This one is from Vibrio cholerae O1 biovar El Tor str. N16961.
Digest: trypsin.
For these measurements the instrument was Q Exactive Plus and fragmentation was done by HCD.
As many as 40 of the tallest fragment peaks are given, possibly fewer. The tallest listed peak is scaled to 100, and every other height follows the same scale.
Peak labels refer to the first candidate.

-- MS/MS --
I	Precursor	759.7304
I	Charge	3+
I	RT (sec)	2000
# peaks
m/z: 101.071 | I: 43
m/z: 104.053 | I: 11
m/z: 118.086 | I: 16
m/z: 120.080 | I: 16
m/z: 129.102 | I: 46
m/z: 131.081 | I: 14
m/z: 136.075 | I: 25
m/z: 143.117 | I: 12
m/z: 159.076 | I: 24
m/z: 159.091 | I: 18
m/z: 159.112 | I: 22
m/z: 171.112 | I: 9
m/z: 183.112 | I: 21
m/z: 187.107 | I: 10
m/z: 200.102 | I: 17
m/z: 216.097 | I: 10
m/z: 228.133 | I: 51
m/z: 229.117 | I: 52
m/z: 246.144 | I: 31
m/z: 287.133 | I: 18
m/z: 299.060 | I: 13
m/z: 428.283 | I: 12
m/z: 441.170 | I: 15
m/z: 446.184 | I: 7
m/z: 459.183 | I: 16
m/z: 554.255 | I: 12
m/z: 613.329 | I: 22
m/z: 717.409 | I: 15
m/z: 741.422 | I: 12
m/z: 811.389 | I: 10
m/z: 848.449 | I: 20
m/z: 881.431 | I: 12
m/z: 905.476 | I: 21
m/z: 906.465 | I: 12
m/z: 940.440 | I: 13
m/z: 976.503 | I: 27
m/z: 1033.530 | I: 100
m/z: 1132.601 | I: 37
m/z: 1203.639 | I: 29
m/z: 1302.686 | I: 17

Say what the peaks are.
1033.530 -> b11; 229.117 -> y2-NH3; 228.133 -> y2-H2O; 101.071 -> imm. Q; 1132.601 -> b12; 246.144 -> y2; 1203.639 -> b13; 976.503 -> b10; 159.076 -> int(SA); 159.112 -> int(VS-CO); 905.476 -> b9; 848.449 -> b8; 287.133 -> int(SAQ); 1302.686 -> b14; 200.102 -> int(AQ); 118.086 -> y1; 459.183 -> int(DQNT); 717.409 -> b7; 131.081 -> int(SA-CO); 143.117 -> int(VA-CO); 428.283 -> b4; 104.053 -> imm. M; 187.107 -> int(VS); 216.097 -> int(NT); 171.112 -> int(VA)

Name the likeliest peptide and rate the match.
KVSISTTMGAGVAVDQNTLSAQV
Chance of being right: 0.99
Lower-ranked matches: -

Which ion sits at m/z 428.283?
At m/z 428.283: b4, corresponding to the first 4 residues (KVSI), charge 1+.

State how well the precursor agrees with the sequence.
Using the theoretical m/z of 759.7300, one obtains an error of +0.5 ppm.

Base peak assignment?
Identity of m/z 1033.530: b11 - the first 11 residues (KVSISTTMGAG), charge 1+.

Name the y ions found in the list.
y1 and y2.